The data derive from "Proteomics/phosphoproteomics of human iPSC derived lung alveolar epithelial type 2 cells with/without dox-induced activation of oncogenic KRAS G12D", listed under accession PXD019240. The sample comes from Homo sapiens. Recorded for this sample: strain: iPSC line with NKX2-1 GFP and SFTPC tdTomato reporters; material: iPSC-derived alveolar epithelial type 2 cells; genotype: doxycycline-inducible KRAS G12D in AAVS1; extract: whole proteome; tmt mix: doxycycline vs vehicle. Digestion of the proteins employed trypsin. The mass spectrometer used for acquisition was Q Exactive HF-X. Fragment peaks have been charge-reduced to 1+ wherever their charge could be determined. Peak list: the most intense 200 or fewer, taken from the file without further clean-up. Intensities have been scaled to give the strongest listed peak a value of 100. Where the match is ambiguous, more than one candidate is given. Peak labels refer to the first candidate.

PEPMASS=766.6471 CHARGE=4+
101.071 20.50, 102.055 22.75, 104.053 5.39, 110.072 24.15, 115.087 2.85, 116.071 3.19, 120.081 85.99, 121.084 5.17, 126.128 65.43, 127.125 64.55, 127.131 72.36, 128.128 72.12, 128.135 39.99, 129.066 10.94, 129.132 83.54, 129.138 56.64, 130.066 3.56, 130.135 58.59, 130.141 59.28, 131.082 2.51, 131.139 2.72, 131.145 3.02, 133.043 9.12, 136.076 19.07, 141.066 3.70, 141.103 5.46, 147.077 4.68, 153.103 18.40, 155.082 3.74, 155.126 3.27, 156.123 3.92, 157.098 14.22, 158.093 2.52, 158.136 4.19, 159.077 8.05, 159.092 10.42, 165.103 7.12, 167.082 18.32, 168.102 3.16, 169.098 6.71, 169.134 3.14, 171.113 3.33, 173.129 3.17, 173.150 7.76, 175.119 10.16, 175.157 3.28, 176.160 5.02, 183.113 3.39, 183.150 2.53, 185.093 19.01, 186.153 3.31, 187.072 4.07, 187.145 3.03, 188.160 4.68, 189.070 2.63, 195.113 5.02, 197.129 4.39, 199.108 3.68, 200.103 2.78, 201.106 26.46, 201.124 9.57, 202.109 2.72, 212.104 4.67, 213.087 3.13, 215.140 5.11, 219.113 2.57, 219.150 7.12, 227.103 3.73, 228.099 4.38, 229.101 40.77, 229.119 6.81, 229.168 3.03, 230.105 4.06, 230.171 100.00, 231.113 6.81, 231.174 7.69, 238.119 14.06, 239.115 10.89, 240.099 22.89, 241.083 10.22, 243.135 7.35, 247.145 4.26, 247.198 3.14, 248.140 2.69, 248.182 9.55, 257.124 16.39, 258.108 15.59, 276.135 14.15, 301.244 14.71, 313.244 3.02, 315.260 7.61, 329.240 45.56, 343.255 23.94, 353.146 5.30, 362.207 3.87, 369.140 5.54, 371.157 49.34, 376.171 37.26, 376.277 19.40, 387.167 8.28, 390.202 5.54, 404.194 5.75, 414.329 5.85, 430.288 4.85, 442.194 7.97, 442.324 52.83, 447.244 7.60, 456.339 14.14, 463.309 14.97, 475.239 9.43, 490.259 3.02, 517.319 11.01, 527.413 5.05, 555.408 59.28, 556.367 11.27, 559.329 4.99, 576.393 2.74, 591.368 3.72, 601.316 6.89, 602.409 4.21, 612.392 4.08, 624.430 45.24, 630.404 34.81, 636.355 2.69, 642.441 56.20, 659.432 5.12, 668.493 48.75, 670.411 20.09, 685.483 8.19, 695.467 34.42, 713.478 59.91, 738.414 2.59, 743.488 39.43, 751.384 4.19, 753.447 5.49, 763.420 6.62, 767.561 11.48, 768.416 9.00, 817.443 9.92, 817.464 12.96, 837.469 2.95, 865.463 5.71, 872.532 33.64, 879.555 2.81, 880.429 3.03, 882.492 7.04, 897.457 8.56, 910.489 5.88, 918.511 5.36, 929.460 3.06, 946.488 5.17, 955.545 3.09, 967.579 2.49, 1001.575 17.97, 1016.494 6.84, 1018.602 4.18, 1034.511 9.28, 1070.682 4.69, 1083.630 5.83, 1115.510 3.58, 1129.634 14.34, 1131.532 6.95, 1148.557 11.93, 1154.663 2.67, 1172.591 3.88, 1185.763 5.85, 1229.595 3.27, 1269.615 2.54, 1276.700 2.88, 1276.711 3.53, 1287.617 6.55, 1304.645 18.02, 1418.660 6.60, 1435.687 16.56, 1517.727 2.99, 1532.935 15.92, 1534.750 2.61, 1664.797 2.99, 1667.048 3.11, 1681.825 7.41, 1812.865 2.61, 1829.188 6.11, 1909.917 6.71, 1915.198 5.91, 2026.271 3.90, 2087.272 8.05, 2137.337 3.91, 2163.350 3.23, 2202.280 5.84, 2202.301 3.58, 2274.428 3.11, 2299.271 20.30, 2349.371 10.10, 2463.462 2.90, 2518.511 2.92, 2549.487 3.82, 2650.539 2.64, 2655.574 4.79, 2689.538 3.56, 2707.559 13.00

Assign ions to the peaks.
768.416 = y4, 897.457 = y5 +E, 1034.511 = y6 +H, 1148.557 = y7 +N, 1304.645 = y9 +GV, 1435.687 = y10 +M, 1534.750 = y11 +V, 1681.825 = y12 +F, 1812.865 = y13 +M, 1909.917 = y14 +P, 329.240 = b1 +[+229.1629]-V, 442.324 = b2 +I, 555.408 = b3 +I, 642.441 = b4 +S, 713.478 = b5 +A, 1083.630 = b9, 1154.663 = b10 +A, 751.384 = y4-17, 880.429 = y5-17, 1016.494 = y6-18, 1131.532 = y7-17, 1287.617 = y9-17, 1418.660 = y10-17, 1517.727 = y11-17, 1664.797 = y12-17, 624.430 = b4-18, 695.467 = b5-18, 879.555 = b7-18, 301.244 = a1, 414.329 = a2, 527.413 = a3, 685.483 = a5, 258.108 = int. ADA, 371.157 = int. PSAD, 376.171 = int. PMF, 442.194 = int. PSADA, 475.239 = int. PMFV, 636.355 = int. K[+229.1629]YD, 738.414 = int. NHEK[+229.1629], 102.055 = E immonium, 104.053 = M immonium, 110.072 = H immonium, 120.081 = F immonium, 136.076 = Y immonium, 230.171 = tag ion, 126.128 = tag reporter, 127.125 = tag reporter, 127.131 = tag reporter, 128.128 = tag reporter, 128.135 = tag reporter, 129.132 = tag reporter, 129.138 = tag reporter, 130.135 = tag reporter, 130.141 = tag reporter, 131.139 = tag reporter, 131.145 = tag reporter, 121.084 = F immonium M+1, 231.174 = tag ion M+1

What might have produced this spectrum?
[+229.1629]-VIISAPSADAPMFVMGVNHEK[+229.1629]YDN - secure